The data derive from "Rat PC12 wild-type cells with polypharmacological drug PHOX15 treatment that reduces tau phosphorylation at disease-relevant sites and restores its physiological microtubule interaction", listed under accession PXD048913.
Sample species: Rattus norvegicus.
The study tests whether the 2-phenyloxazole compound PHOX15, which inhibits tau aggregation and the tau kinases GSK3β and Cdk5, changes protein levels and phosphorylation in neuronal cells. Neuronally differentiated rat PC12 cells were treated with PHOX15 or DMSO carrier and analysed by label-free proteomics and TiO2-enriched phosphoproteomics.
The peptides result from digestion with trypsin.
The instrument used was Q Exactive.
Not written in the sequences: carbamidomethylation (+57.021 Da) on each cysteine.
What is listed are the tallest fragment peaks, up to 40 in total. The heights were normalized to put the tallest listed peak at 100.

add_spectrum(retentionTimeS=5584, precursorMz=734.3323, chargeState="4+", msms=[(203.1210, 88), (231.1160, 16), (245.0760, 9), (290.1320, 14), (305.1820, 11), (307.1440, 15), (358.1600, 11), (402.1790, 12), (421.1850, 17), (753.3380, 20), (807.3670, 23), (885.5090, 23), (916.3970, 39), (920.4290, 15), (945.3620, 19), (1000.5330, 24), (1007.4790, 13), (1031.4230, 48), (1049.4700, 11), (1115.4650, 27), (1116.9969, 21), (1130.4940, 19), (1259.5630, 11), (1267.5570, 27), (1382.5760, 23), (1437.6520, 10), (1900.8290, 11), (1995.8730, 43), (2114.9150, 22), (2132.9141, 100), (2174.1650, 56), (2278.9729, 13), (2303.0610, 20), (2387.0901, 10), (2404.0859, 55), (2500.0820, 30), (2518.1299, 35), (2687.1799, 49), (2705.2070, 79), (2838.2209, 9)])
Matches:
1. VMWNTAVHSEFIHDHVDYGFQNCK - 99%
Modified residues: only the fixed ones
Formula: C131H184N36O38S2
Mass error: -0.4 ppm
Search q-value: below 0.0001
Order not fixed by the main ion series: V1-M2, A6-V7, S9-H13, G19-Q21, C23-K24
Fragment matches:
2132.9141: y17
203.1210: a2
2404.0859: y20
2687.1799: y22-NH3
1031.4230: y8
1995.8730: y16
916.3970: y7
2518.1299: y21
2500.0820: y21-H2O
1267.5570: y10
1382.5760: y11
2114.9150: y17-H2O
2303.0610: y19
753.3380: y6
1130.4940: y9
421.1850: y3
231.1160: b2
307.1440: y2
402.1790: internal-WNT
1259.5630: y21²⁺
2387.0901: y20-NH3